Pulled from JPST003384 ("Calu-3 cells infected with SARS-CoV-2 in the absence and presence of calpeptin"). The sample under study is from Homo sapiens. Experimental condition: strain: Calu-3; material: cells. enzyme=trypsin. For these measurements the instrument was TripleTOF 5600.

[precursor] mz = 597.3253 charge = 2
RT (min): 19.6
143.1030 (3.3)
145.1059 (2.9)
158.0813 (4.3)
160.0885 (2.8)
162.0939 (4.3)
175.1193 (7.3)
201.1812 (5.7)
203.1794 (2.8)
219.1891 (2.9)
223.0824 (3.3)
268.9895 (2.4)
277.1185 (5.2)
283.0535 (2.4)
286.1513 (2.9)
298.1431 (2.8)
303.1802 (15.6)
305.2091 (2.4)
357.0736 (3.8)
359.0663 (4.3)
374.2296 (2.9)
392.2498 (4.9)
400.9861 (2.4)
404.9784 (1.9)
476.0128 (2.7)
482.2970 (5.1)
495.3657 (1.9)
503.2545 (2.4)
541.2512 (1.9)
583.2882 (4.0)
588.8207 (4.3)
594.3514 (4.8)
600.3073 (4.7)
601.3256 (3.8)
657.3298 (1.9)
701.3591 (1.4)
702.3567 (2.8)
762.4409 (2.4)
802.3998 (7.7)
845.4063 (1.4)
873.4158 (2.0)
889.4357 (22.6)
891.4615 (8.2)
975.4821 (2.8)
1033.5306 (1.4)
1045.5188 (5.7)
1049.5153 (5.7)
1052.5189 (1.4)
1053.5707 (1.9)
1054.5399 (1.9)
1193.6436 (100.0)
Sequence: (+304.21)-STTPAEQR (confident, 99%)
Mods: an iTRAQ 8-plex tag on the N-terminus | Molecular formula: C42[13C]7H84N15[15N]O18 | Calculated mass: 1192.6355 Da | Stretches of unproven order: none
Fragment annotation: 175.1193 y(1)+; 286.1513 y(2)-NH3+; 298.1431 internal PAE; 303.1802 y(2)+; 392.2498 b(1)+; 503.2545 y(4)+; 583.2882 y(5)-NH3+; 588.8207 precursor-NH3++; 594.3514 b(3)+; 600.3073 y(5)+; 701.3591 y(6)+; 762.4409 b(5)+; 802.3998 y(7)+; 891.4615 b(6)+; 1193.6436 precursor+